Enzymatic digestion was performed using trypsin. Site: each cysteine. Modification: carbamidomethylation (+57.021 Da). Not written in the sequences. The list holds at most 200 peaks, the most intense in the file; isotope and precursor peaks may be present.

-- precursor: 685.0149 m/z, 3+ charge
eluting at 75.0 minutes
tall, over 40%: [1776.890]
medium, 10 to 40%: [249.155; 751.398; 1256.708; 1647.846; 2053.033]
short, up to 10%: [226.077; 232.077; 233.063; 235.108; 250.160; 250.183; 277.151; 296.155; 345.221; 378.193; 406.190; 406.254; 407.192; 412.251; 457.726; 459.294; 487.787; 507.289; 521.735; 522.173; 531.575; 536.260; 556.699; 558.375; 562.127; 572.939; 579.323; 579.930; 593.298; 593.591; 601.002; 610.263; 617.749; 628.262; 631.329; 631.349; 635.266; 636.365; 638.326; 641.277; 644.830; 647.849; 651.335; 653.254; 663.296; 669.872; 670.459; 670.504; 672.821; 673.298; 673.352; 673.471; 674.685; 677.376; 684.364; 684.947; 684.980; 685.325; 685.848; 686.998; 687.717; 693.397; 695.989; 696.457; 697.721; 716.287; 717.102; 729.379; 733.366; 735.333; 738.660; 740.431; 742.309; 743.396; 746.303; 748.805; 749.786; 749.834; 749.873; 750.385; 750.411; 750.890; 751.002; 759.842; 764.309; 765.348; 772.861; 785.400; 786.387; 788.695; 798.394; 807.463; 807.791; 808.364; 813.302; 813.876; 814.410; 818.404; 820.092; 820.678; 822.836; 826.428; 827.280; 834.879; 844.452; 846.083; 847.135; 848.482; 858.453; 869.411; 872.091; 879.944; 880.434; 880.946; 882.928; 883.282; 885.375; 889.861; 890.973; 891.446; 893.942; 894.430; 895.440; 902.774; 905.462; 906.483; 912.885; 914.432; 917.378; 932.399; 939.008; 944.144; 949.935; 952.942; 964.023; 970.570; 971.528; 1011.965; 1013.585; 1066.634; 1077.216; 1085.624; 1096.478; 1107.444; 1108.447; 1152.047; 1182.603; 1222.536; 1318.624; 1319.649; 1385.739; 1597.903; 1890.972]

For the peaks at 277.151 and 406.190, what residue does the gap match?
They sit 129.039 apart, and that matches glutamate (E) (residue mass 129.043).

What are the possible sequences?
YIEFDESRPMDLVLLGR (near certain)

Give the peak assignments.
y3 345.221 | y6 670.459 | y9 1013.585 | y9(2+) 507.289 | y11 1256.708 | y12 1385.739 | y13(2+) 750.890 | y14 1647.846 | y15 1776.890 | b2 277.151 | b3 406.190 | y15-H2O(2+) 879.944 | y15-NH3(2+) 880.434 | a2 249.155 | a3 378.193 | precursor 2053.033 | a2 isotope 250.160 | y13(2+) isotope 751.398